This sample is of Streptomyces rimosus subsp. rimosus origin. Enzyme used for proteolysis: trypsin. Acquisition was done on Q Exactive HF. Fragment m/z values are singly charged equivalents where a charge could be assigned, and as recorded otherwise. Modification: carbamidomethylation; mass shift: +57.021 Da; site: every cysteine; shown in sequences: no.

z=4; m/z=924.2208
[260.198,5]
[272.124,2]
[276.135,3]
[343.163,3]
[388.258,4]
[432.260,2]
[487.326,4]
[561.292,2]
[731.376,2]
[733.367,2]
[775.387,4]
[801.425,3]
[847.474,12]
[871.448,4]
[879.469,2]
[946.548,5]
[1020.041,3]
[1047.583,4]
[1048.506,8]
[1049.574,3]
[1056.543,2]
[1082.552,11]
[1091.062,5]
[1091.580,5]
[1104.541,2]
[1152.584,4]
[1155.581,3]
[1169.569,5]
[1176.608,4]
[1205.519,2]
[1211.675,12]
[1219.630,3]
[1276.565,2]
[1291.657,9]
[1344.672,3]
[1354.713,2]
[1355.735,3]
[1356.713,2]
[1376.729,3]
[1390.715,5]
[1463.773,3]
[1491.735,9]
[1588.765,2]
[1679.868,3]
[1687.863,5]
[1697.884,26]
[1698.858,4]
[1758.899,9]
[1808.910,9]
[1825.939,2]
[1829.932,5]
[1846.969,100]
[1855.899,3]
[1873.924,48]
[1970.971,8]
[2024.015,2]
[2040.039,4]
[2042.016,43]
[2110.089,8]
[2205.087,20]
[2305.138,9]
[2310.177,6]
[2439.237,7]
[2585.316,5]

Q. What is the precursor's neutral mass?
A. 3692.854 Da; that is (m/z − 1.00728) times 4.

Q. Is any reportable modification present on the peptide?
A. The answer is no.

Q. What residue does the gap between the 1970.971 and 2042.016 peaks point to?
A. gap=71.045; residue=alanine (A); residue mass=71.037

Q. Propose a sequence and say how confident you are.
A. KLGHQDSVVHQDFPVADPAYVVDETVTCVVQIK
Confidence in the match: secure
Other possibilities: none close

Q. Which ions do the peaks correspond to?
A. y2 = 260.198, y3 = 388.258, y4 = 487.326, y7 = 847.474, b16-NH3 2+ = 871.448, y8 = 946.548, y9 = 1047.583, b21 2+ = 1152.584, y11 = 1291.657, b12 = 1344.672, y12 = 1390.715, b13 = 1491.735, b15 = 1687.863, b16 = 1758.899, b17-H2O = 1855.899, b17 = 1873.924, b18 = 1970.971, b19-H2O = 2024.015, b19 = 2042.016, b20 = 2205.087

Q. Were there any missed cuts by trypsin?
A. 1, located after K1.

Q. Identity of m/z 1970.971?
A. At m/z 1970.971: b18, corresponding to the first 18 residues (KLGHQDSVVHQDFPVADP), charge 1+.

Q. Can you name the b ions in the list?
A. b12, b13, b15, b16, b17, b18, b19, b20 and b21.

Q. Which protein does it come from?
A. Leucine--tRNA ligase (leuS, A0ABY3Z6D1), residues 877 to 909.